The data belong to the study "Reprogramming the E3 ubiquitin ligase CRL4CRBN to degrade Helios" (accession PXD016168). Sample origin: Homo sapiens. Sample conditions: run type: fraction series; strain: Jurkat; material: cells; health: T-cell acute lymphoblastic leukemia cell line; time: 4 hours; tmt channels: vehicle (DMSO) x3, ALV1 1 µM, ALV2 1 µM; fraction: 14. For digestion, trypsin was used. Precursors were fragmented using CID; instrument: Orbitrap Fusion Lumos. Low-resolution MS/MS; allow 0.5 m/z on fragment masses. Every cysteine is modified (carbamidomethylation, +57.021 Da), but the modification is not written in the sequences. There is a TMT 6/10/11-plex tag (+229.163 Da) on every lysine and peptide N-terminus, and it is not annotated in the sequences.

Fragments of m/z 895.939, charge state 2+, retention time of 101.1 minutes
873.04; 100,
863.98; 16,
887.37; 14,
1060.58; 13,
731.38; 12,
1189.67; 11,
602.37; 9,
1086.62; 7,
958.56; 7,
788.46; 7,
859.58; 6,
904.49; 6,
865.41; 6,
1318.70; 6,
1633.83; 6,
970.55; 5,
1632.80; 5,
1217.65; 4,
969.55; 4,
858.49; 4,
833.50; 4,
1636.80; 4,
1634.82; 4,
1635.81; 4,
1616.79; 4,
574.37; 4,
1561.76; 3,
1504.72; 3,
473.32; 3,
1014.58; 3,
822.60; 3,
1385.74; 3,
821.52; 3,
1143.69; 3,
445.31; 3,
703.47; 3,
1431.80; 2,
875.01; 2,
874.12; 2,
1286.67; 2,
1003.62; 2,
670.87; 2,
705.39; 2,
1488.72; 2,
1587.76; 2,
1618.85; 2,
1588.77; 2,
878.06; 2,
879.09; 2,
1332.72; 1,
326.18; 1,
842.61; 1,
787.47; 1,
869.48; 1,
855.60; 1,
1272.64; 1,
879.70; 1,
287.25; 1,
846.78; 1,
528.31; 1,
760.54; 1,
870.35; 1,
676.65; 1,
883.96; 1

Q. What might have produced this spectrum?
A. GWEEGVAQMS[Formyl]VGQR
Est. probability: 90%
Alternative assignments: -

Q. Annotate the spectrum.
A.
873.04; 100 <n/a>,
863.98; 16 <n/a>,
887.37; 14 <n/a>,
1060.58; 13 <y10>,
731.38; 12 <b4>,
1189.67; 11 <y11>,
602.37; 9 <b3>,
1086.62; 7 <b8>,
958.56; 7 <b7>,
788.46; 7 <b5>,
859.58; 6 <a6>,
904.49; 6 <y8>,
865.41; 6 <n/a>,
1318.70; 6 <y12>,
1633.83; 6 <n/a>,
970.55; 5 <n/a>,
1632.80; 5 <n/a>,
1217.65; 4 <b9>,
969.55; 4 <n/a>,
858.49; 4 <n/a>,
833.50; 4 <y7>,
1636.80; 4 <n/a>,
1634.82; 4 <n/a>,
1635.81; 4 <n/a>,
1616.79; 4 <b13>,
574.37; 4 <n/a>,
1561.76; 3 <n/a>,
1504.72; 3 <y13>,
473.32; 3 <b2>,
1014.58; 3 <n/a>,
822.60; 3 <n/a>,
1385.74; 3 <n/a>,
821.52; 3 <n/a>,
1143.69; 3 <n/a>,
445.31; 3 <a2>,
703.47; 3 <a4>,
1431.80; 2 <b11>,
875.01; 2 <n/a>,
874.12; 2 <n/a>,
1286.67; 2 <n/a>,
1003.62; 2 <y9>,
670.87; 2 <n/a>,
705.39; 2 <y6>,
1488.72; 2 <b12>,
1587.76; 2 <n/a>,
1618.85; 2 <n/a>,
1588.77; 2 <n/a>,
878.06; 2 <n/a>,
879.09; 2 <n/a>,
1332.72; 1 <b10>,
326.18; 1 <n/a>,
842.61; 1 <n/a>,
787.47; 1 <n/a>,
869.48; 1 <b6-18>,
855.60; 1 <n/a>,
1272.64; 1 <n/a>,
879.70; 1 <n/a>,
287.25; 1 <b1>,
846.78; 1 <n/a>,
528.31; 1 <n/a>,
760.54; 1 <n/a>,
870.35; 1 <n/a>,
676.65; 1 <n/a>,
883.96; 1 <n/a>

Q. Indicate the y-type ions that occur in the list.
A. y6, y7, y8, y9, y10, y11, y12 and y13.